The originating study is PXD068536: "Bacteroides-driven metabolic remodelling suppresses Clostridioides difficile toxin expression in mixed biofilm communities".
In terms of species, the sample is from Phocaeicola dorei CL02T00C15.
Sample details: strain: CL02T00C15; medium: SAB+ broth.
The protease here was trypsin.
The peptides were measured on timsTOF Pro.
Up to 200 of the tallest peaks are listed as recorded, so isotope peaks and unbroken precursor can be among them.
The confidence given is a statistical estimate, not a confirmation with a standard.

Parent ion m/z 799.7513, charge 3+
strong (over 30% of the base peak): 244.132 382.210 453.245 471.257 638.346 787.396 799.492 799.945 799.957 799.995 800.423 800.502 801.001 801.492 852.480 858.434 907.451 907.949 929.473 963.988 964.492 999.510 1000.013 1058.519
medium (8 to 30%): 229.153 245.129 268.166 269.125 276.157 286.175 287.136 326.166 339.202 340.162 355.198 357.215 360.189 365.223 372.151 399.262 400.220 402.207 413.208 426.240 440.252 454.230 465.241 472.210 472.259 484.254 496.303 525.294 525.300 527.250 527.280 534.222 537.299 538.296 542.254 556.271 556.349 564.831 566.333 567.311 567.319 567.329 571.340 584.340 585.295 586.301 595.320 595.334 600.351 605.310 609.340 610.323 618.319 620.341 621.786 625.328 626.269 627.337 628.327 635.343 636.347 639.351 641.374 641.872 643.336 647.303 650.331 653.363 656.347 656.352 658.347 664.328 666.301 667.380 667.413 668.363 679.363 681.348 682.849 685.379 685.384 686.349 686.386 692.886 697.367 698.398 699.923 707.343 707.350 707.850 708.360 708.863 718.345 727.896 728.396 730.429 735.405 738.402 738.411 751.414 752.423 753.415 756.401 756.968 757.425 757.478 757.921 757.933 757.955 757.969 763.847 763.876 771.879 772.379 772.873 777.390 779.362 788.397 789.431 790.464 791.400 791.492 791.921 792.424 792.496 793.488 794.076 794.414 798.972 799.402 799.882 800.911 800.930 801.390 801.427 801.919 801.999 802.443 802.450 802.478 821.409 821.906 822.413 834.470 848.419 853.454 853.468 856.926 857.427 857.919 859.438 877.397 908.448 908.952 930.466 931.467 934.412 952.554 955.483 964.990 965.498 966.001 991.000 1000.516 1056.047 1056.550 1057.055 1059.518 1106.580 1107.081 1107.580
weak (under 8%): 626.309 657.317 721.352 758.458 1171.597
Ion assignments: 244.132 = int(AAT) | 268.166 = int(ATL-18) | 269.125 = b3-18 | 276.157 = y2 | 286.175 = int(ATL) | 287.136 = b3 | 357.215 = int(ATLA) | 372.151 = int(ENQ) | 382.210 = b4-18 | 399.262 = int(TLAI) | 400.220 = b4 | 453.245 = b5-18 | 454.230 = b5-17 | 465.241 = y9(2+) | 471.257 = b5 | 472.259 = b5+i | 484.254 = y4 | 556.349 = a6 | 566.333 = b6-18 | 567.311 = b6-17 | 584.340 = b6 | 585.295 = y5 | 650.331 = y12(2+) | 667.380 = b7-18 | 668.363 = b7-17 | 685.384 = b7 | 686.349 = y6 | 707.350 = y13(2+) | 738.411 = b8-18 | 771.879 = y14(2+) | 772.379 = y14(2+)+i | 787.396 = y7 | 788.397 = y7+i | 794.076 = precursor-17(3+) | 794.414 = precursor-17(3+)+i | 821.409 = y15(2+) | 821.906 = y15(2+)+i | 822.413 = y15(2+)+2i | 848.419 = y16-17(2+) | 856.926 = y16(2+) | 857.427 = y16(2+)+i | 858.434 = y8 | 859.438 = y8+i | 907.451 = y17(2+) | 907.949 = y17(2+)+i | 908.448 = y17(2+)+2i | 908.952 = y17(2+)+3i | 929.473 = y9 | 955.483 = y18-17(2+) | 963.988 = y18(2+) | 964.492 = y18(2+)+i | 964.990 = y18(2+)+2i | 965.498 = y18(2+)+3i | 991.000 = y19-17(2+) | 999.510 = y19(2+) | 1000.013 = y19(2+)+i | 1000.516 = y19(2+)+2i | 1056.047 = y20(2+) | 1056.550 = y20(2+)+i | 1057.055 = y20(2+)+2i | 1058.519 = y10 | 1059.518 = y10+i | 1106.580 = y21(2+) | 1107.081 = y21(2+)+i | 1107.580 = y21(2+)+2i | 1171.597 = y11
First choice: NATLAITAVENQLEAATTTAHEK [0.99]
Modified residues: none; Calculated mass: 2396.2183 Da; Precursor mass error: +5.7 ppm; Intensity explained: 41%; Cleavages seen: 19 of 22; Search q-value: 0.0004; Precursor neutral mass: 2396.232 Da; Stretches of unproven order: N1-A2, A20-H21, E22-K23